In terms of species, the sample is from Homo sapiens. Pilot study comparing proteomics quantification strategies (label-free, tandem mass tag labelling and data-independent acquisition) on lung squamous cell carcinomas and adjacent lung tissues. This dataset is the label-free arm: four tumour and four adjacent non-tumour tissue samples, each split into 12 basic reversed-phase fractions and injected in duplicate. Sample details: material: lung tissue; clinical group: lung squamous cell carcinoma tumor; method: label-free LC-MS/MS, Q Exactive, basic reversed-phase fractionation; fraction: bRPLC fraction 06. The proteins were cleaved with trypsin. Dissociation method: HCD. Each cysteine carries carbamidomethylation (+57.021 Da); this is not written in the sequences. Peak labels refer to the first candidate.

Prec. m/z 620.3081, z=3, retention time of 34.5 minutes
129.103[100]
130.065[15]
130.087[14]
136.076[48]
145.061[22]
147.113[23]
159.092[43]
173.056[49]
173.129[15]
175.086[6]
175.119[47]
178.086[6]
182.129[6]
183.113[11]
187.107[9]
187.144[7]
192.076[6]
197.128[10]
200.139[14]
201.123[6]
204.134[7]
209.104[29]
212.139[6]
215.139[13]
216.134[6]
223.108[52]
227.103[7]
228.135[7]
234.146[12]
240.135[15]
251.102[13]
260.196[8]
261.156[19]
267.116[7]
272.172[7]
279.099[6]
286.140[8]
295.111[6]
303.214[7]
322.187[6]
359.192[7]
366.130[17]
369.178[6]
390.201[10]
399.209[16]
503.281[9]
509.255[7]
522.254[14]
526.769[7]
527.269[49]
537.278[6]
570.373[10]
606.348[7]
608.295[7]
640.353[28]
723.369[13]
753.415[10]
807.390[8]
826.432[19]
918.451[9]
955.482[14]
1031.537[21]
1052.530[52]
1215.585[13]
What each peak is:
mz,ion
175.119,y1
399.209,y3
527.269,y4
640.353,y5
826.432,y6
955.482,y7
1052.530,y8
526.769,y8++
1215.585,y9
608.295,y9++
173.056,b1
286.140,b2
807.390,b6
509.255,y4-H2O
369.178,b3-H2O
145.061,a1
359.192,a3
187.144,internal-IT-CO
197.128,internal-IT-H2O
215.139,internal-IT
227.103,internal-PE
522.254,internal-TEKY
136.076,immonium Y
159.092,immonium W
Match: (+43.01)-EITEKYPEWLQSHR (prob. 0.99)
Calculated monoisotopic mass: 1857.9010 Da
Intensity explained: 47%
Taxon: Homo sapiens
Measured neutral mass: 1857.902 Da